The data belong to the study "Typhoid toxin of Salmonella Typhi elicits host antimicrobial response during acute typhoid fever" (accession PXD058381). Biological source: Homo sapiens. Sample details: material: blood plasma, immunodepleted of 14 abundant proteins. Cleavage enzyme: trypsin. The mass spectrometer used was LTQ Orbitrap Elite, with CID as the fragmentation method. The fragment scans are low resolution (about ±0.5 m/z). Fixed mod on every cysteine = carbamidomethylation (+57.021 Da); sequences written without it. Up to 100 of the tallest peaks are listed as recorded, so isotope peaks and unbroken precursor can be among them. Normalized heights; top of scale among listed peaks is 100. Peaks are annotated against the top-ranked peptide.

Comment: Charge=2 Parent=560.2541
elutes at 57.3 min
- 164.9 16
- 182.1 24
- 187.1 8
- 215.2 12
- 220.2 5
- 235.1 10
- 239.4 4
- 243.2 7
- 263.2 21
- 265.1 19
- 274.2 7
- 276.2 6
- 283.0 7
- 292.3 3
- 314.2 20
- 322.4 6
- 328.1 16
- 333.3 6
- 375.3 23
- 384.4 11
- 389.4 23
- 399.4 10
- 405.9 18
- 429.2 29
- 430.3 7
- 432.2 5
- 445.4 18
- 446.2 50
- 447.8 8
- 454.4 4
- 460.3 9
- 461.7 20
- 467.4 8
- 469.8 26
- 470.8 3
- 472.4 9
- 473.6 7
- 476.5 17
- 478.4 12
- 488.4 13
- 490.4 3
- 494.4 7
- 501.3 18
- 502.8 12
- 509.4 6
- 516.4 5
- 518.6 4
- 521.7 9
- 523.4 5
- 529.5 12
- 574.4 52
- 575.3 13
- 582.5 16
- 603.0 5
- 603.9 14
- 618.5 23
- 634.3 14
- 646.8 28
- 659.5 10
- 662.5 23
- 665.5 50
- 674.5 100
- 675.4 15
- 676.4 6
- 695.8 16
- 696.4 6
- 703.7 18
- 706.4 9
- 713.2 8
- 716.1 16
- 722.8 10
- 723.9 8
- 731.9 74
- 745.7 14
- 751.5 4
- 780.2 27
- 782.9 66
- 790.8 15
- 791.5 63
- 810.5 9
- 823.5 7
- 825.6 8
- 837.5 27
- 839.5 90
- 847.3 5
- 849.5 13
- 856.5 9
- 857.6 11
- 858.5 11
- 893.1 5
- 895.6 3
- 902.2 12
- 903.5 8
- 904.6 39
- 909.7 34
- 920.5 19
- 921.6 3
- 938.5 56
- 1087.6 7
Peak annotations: b_6 (674.5) | b_8 (938.5) | y_4 (574.4) | y_3 (446.2) | b_7 (837.5) | y_1 (182.1) | b_2 (263.2) | b_8-H2O (920.5) | b_6 iso1 (675.4) | y_4 iso1 (575.3) | y_7 (857.6) | a_2 (235.1)
Matches:
- VYPGEQYTY 0.99
Modifications: none
Molecular formula: C53H70N10O17
Calculated monoisotopic mass: 1118.4920 Da
Mass error: +1.4 ppm
Matched intensity: 23%
Taxon: Homo sapiens
Measured neutral mass: 1118.494 Da
Specificity: one end was not made by the enzyme